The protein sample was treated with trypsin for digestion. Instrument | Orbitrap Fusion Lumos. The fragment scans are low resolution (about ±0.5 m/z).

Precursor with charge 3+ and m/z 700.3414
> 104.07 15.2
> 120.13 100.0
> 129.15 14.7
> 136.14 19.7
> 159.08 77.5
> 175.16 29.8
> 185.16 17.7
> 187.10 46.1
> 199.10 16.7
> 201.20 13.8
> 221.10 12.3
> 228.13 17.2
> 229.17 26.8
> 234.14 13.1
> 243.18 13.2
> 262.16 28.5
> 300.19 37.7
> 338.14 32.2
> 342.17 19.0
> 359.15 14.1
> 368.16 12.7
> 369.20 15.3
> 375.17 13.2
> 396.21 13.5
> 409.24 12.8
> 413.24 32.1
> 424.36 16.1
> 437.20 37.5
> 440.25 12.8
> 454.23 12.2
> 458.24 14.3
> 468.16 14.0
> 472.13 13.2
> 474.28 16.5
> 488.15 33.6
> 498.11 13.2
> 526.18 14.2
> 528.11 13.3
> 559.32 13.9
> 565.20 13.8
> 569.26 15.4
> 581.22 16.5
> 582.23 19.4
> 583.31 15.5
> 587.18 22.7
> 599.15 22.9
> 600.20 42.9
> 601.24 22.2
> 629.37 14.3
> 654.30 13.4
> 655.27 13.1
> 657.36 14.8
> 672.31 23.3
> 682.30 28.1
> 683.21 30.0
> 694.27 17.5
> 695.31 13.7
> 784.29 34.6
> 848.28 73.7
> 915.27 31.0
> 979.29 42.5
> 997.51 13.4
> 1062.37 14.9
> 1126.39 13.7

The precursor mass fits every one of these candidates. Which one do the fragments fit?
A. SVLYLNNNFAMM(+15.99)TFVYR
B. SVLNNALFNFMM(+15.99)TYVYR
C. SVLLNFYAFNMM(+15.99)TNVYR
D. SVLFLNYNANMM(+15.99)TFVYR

SVLNNALFNFMM(+15.99)TYVYR, labeled B. Matched b and y ions stand at 5 for A, 13 for B, 6 for C and 5 for D.

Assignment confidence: 98%
Interpreted peaks: 104.07 [immonium M] | 120.13 [immonium F] | 136.14 [immonium Y] | 159.08 [a(2)] | 175.16 [y(1)] | 187.10 [b(2)] | 300.19 [b(3)] | 338.14 [y(2)] | 396.21 [b(4)-H2O] | 437.20 [y(3)] | 528.11 [b(5)] | 581.22 [b(6)-H2O] | 582.23 [b(6)-NH3 or y(4)-H2O] | 599.15 [b(6)] | 600.20 [y(4)] | 601.24 [y(4)+i] | 683.21 [y(5)-H2O] | 848.28 [y(6)] | 979.29 [y(7)] | 1126.39 [y(8)]